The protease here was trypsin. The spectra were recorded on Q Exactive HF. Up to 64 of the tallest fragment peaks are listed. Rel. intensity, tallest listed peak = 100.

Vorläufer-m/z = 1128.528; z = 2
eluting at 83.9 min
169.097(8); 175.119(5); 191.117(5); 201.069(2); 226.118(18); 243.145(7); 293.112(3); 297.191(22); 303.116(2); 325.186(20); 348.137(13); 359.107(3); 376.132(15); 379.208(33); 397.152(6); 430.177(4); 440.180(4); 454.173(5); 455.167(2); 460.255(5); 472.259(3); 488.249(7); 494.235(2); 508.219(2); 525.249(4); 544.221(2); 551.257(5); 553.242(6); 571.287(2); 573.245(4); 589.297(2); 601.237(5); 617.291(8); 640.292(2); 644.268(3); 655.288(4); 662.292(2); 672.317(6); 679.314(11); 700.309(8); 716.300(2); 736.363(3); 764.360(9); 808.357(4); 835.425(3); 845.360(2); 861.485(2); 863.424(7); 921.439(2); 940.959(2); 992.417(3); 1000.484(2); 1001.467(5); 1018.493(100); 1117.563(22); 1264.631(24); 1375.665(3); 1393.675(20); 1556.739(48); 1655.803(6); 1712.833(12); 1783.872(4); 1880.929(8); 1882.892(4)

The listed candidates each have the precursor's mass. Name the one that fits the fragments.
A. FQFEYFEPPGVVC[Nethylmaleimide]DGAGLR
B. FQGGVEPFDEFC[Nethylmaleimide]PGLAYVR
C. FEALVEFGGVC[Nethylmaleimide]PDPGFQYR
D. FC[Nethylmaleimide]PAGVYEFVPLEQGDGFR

D, FC[Nethylmaleimide]PAGVYEFVPLEQGDGFR. A count of matched b and y ions gives 1 for A, 1 for B, 1 for C and 21 for D.

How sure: confident
Matched peaks:
| m/z | ion |
|---|---|
| 169.097 | internal PA |
| 175.119 | y1 |
| 226.118 | internal PAG |
| 293.112 | internal YE |
| 325.186 | internal PAGV |
| 348.137 | a2 |
| 376.132 | b2 |
| 379.208 | y3 |
| 397.152 | internal C[Nethylmaleimide]PA |
| 440.180 | internal YEF |
| 454.173 | internal C[Nethylmaleimide]PAG |
| 488.249 | internal PAGVY |
| 494.235 | y4 |
| 544.221 | b4 |
| 551.257 | y5 |
| 617.291 | internal PAGVYE |
| 640.292 | internal PLEQGD |
| 662.292 | y6-NH3 |
| 672.317 | a6 |
| 679.314 | y6 |
| 700.309 | b6 |
| 808.357 | y7 |
| 845.360 | b7-H2O |
| 921.439 | y8 |
| 940.959 | y17^2 |
| 992.417 | b8 |
| 1000.484 | y9-H2O |
| 1001.467 | y9-NH3 |
| 1018.493 | y9 |
| 1117.563 | y10 |
| 1264.631 | y11 |
| 1375.665 | y12-H2O |
| 1393.675 | y12 |
| 1556.739 | y13 |
| 1655.803 | y14 |
| 1712.833 | y15 |
| 1783.872 | y16 |
| 1880.929 | y17 |